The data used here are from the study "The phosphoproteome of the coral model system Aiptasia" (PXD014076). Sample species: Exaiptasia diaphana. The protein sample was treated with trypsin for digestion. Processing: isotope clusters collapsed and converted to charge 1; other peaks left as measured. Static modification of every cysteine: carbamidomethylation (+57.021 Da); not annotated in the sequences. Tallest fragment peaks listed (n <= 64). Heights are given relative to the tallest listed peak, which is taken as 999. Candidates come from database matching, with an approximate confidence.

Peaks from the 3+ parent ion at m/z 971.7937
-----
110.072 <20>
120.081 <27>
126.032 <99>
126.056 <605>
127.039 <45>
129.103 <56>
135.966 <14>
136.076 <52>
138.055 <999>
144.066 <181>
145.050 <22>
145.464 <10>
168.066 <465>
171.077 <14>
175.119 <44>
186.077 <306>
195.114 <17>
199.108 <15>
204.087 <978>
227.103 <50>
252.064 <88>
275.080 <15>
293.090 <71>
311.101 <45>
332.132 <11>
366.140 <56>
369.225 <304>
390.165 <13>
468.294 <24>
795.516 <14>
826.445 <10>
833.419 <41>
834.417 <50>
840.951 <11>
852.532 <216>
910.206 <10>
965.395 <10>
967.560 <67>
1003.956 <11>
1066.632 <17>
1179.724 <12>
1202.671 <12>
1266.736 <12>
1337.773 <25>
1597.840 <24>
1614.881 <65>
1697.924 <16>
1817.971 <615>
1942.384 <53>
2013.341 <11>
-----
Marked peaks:
175.119: y1 +R
369.225: y3 +PP
468.294: y4 +V
795.516: y7 +TLL
852.532: y8 +G
967.560: y9 +D
1066.632: y10 +V
1179.724: y11 +L
1266.736: y12 +S
1337.773: y13 +A
138.055: oxonium HexNAc fragment
144.066: oxonium HexNAc fragment
168.066: oxonium HexNAc-2H2O
186.077: oxonium HexNAc-H2O
204.087: oxonium HexNAc
366.140: oxonium HexHexNAc
1614.881: Y0
1817.971: Y1
195.114: internal-PP
136.076: immonium Y
Peptide matches: {"YN[+1298.4760]ASLVDGTLLVPPR": 0.90}
Mods: an N-glycan of composition HexNAc4Hex3 on N2
Chemical formula: C123H201N23O57
Matched intensity: 75%
Bonds covered: 10 of 14
Protein match: peptidylprolyl isomerase (A0A913WZE8)
Residues: 56-70
Organism: Exaiptasia diaphana
Neutral mass: 2912.359 Da
Order not fixed by the main ion series: Y1-N2, T9-L11